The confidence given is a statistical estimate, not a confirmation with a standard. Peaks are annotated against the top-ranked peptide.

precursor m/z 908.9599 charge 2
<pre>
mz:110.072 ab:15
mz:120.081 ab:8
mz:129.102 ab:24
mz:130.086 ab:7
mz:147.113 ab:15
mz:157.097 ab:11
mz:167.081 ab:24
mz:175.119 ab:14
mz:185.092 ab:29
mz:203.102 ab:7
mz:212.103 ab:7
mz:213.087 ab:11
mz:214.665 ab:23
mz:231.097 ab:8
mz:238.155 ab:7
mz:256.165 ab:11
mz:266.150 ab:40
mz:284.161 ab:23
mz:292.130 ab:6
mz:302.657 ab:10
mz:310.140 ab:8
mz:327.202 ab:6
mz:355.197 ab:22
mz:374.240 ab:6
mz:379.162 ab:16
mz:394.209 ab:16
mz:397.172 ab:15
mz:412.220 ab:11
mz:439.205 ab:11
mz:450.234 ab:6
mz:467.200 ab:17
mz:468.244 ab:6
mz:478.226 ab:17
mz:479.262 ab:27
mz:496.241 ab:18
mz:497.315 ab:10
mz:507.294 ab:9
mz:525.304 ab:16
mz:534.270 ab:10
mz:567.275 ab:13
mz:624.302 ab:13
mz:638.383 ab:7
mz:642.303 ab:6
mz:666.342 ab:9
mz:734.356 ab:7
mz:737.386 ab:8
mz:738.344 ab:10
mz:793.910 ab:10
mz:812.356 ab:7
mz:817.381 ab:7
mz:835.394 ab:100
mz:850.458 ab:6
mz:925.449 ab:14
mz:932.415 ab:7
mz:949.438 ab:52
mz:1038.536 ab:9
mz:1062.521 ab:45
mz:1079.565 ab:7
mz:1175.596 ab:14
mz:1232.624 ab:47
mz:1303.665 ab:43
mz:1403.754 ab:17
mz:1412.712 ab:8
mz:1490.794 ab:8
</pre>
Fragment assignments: 147.113 is y1+; 479.262 is y4+; 738.344 is y7+; 835.394 is y8+; 949.438 is y9+; 1062.521 is y10+; 1175.596 is y11+; 1232.624 is y12+; 1303.665 is y13+; 793.910 is y16++; 231.097 is b2+; 642.303 is b7+; 1079.565 is b11+; 129.102 is y1-H2O+; 130.086 is y1-NH3+; 817.381 is y8-H2O+; 932.415 is y9-NH3+; 213.087 is b2-H2O+; 310.140 is b3-H2O+; 397.172 is b4-H2O+; 496.241 is b5-H2O+; 567.275 is b6-H2O+; 624.302 is b7-H2O+; 737.386 is b8-H2O+; 850.458 is b9-H2O+; 203.102 is a2+; 157.097 is int. PS-CO; 167.081 is int. PS-H2O; 185.092 is int. PS; 212.103 is int. NP; 266.150 is int. PSV-H2O; 284.161 is int. PSV; 355.197 is int. PSVA; 412.220 is int. PSVAG; 525.304 is int. PSVAGI; 120.081 is immonium F
Possible peptides:
* ETPSVAGIINPGSDGFQK: very high, 99%
Elemental formula: C79H125N21O28
Mass error: +2.7 ppm
Matched intensity: 70%
Bonds covered: 10 of 17
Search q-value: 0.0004
Protein: ATP citrate synthase (LOC100829187, I1HET7)
Taxon: Brachypodium distachyon
Measured neutral mass: 1815.905 Da

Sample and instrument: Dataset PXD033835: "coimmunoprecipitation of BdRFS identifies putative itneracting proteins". The biological source of the sample is Brachypodium distachyon. Experimental condition: material: leaf; health: healthy; extract: co-immunoprecipitation eluate, in-gel trypsin digest. Protease for the digest: trypsin. Mass spectrometer Q Exactive HF, fragmentation HCD.